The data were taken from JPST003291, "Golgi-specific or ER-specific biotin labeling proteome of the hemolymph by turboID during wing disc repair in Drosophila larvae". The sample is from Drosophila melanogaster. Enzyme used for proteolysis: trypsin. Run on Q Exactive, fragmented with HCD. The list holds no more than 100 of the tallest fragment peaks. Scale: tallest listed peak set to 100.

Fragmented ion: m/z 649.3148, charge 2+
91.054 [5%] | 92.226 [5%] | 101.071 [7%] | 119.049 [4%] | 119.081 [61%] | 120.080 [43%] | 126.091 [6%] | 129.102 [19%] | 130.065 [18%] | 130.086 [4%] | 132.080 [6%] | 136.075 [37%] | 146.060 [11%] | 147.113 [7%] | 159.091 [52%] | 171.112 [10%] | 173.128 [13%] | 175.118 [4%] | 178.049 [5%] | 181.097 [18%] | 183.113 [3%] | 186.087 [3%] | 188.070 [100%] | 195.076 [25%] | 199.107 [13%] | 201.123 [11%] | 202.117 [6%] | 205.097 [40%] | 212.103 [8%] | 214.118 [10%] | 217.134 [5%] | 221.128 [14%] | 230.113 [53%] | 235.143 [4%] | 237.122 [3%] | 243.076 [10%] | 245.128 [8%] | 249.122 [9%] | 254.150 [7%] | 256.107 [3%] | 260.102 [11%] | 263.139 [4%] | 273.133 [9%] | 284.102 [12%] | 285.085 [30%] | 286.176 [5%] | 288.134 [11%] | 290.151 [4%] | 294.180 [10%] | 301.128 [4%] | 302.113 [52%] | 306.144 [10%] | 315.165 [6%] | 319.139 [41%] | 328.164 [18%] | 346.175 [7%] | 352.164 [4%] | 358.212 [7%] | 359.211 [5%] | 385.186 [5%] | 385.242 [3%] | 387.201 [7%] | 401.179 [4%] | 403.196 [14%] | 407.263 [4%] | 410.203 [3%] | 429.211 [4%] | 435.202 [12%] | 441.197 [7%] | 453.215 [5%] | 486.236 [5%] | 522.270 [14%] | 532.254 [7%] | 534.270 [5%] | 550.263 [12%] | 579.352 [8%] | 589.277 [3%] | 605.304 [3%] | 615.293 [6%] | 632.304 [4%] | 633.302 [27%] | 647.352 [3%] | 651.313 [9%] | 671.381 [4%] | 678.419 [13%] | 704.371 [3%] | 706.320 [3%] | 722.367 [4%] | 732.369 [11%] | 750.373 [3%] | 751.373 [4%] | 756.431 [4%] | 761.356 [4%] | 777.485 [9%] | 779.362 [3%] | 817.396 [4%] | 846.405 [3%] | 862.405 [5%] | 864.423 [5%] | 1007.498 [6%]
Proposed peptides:
  TQPTFGFTVNW 99%
PTMs: none | Cleavages seen: 4 of 10 | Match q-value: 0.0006 | Protein: Avidin (AVD, P02701) | Residues: 84-94 | Species: Gallus gallus | Neutral mass: 1296.615 Da | Termini: one end was not made by the enzyme | Residues the ladder does not order: T1-Q2, P3-G6, F7-V9
Ions assigned:
205.097 y1
319.139 y2
230.113 b2
632.304 b6
301.128 y2-H2O
302.113 y2-NH3
401.179 y3-NH3
706.320 y6-NH3
212.103 b2-H2O
410.203 b4-H2O
761.356 b7-H2O
862.405 b8-H2O
202.117 a2
288.134 TFG-H2O internal
306.144 TFG internal
315.165 TVN internal
328.164 PTF-H2O internal
346.175 PTF internal
352.164 FGF internal
403.196 PTFG internal
453.215 TFGF internal
550.263 PTFGF internal
651.313 PTFGFT internal
101.071 Q immonium
120.080 F immonium
159.091 W immonium